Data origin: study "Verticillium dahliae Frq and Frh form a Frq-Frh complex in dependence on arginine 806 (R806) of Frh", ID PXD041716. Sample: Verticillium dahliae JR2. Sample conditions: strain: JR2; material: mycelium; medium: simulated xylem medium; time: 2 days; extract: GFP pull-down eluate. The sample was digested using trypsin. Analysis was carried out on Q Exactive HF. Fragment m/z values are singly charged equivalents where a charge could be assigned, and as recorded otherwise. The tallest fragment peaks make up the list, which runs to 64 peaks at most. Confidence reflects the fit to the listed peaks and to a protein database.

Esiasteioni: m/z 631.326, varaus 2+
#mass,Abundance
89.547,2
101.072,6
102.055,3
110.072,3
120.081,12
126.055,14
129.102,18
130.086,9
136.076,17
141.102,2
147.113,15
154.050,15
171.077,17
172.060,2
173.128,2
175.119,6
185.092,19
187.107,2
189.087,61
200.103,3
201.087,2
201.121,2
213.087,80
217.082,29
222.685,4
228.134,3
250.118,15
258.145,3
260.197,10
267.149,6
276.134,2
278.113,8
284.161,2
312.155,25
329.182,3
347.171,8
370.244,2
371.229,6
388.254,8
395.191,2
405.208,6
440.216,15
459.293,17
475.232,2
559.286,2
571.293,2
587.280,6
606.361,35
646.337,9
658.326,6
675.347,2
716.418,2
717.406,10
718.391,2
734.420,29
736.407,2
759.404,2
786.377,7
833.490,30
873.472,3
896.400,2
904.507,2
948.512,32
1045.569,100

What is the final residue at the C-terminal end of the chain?
K = lysine.

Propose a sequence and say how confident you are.
* SEPDVQFAQLK, 99%

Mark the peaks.
101.072 immonium Q, 102.055 immonium E, 120.081 immonium F, 129.102 y1-H2O, 130.086 y1-NH3, 147.113 y1, 185.092 internal PD-CO, 189.087 a2, 200.103 internal AQ, 213.087 internal PD, 217.082 b2, 228.134 internal VQ, 260.197 y2, 276.134 internal QF, 312.155 internal PDV, 347.171 internal QFA, 370.244 y3-H2O, 371.229 y3-NH3, 388.254 y3, 440.216 internal PDVQ, 459.293 y4, 475.232 internal QFAQ, 587.280 internal PDVQF, 606.361 y5, 734.420 y6, 833.490 y7, 948.512 y8, 1045.569 y9

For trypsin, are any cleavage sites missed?
The peptide contains none.

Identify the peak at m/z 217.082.
For m/z 217.082, the assignment is b2: the first 2 residues (SE), charge 1+.

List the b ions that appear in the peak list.
b2.

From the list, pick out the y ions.
y1, y2, y3, y4, y5, y6, y7, y8 and y9.